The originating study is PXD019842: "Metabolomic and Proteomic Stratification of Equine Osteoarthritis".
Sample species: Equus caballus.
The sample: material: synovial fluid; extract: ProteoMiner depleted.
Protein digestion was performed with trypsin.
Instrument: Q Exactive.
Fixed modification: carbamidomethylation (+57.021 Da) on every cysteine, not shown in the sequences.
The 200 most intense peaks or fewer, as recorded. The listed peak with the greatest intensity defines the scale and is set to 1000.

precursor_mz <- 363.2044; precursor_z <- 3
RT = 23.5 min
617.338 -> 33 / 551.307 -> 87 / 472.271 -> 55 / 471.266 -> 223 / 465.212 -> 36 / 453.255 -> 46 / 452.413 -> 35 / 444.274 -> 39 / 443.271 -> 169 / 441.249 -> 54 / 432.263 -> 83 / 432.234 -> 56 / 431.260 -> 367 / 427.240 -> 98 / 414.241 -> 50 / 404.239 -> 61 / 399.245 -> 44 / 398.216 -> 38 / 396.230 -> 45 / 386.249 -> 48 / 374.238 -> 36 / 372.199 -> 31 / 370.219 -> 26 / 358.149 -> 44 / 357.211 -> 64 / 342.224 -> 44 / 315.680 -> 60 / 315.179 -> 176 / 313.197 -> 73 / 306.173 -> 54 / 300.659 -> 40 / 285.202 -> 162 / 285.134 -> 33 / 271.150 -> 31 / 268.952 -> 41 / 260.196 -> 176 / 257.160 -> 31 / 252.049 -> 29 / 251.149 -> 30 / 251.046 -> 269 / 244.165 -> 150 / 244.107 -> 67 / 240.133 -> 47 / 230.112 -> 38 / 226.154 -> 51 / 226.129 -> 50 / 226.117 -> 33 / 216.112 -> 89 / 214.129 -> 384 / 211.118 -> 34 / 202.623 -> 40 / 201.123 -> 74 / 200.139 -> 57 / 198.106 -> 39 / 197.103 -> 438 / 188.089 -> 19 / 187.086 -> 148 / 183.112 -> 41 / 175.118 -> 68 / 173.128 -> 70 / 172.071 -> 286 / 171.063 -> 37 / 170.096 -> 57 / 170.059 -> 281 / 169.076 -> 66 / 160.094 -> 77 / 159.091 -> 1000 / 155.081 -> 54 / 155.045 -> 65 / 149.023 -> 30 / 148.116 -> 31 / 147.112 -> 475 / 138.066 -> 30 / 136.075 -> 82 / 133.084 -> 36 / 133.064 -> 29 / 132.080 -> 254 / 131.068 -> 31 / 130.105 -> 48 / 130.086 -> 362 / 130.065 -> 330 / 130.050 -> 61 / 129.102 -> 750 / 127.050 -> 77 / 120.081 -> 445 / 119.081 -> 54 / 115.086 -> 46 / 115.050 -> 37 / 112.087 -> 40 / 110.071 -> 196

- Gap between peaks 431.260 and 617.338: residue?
  The gap amounts to 186.078; the matching residue is tryptophan (W) at residue mass 186.079.

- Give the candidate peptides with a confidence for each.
  1. GRVTGWGNLK 99%

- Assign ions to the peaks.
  [(112.087, "Imm-R-NH3"), (129.102, "y(1)-H2O"), (130.086, "y(1)-NH3"), (147.112, "y(1)"), (148.116, "y(1) iso1"), (159.091, "Imm-W"), (160.094, "Imm-W iso1"), (172.071, "internal GN"), (173.128, "internal VT-CO"), (183.112, "internal VT-H2O"), (197.103, "b(2)-NH3"), (198.106, "b(2)-NH3 iso1"), (201.123, "internal VT"), (214.129, "b(2)"), (216.112, "internal GW-CO"), (244.107, "internal GW"), (260.196, "y(2)"), (285.202, "a(3)"), (300.659, "y(5)-NH3^2+"), (313.197, "b(3)"), (357.211, "y(3)-NH3"), (358.149, "internal WGN"), (374.238, "y(3)"), (386.249, "a(4)"), (396.230, "b(4)-H2O"), (414.241, "b(4)"), (431.260, "y(4)"), (432.263, "y(4) iso1"), (443.271, "a(5)"), (444.274, "a(5) iso1"), (453.255, "b(5)-H2O"), (471.266, "b(5)"), (472.271, "b(5) iso1"), (617.338, "y(5)")]

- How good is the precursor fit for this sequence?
  With a calculated m/z of 363.2051, the error comes to -1.9 ppm.

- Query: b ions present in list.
  b2, b3, b4 and b5.

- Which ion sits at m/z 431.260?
  m/z 431.260 is due to y(4), that is, the last 4 residues (GNLK), charge 1+.

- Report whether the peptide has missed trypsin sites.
  The peptide has 1, after R2.